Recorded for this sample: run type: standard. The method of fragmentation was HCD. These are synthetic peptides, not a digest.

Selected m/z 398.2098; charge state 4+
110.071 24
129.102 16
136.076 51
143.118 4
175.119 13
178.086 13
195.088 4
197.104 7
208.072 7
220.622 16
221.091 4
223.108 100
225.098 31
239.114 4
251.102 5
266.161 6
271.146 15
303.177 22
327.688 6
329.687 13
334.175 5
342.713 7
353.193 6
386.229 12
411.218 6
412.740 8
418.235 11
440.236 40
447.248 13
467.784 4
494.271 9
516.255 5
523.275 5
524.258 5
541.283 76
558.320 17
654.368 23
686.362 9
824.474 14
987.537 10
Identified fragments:
mz,ion
175.119,y1 +R
303.177,y2 +Q
440.236,y3 +H
220.622,y3²⁺
541.283,y4 +T
271.146,y4²⁺
654.368,y5 +I
327.688,y5²⁺
824.474,y7 +GL
412.740,y7²⁺
987.537,y8 +Y
494.271,y8²⁺
558.320,y9²⁺ +K
418.235,y10³⁺ +H
447.248,y11³⁺ +S
251.102,b2 +SY
523.275,y4-H2O
524.258,y4-NH3
223.108,a2
197.104,internal SH-CO
221.091,internal YG
225.098,internal SH
239.114,internal TH
266.161,internal HK
334.175,internal YGL
353.193,internal SHK
516.255,internal YSHK
110.071,Imm-H
136.076,Imm-Y
Proposed peptide: SYSHKYGLITHQR (0.99)
Mods: none; Elemental formula: C71H108N22O20; Calculated monoisotopic mass: 1588.8110 Da; Precursor error: -0.6 ppm; Intensity explained: 85%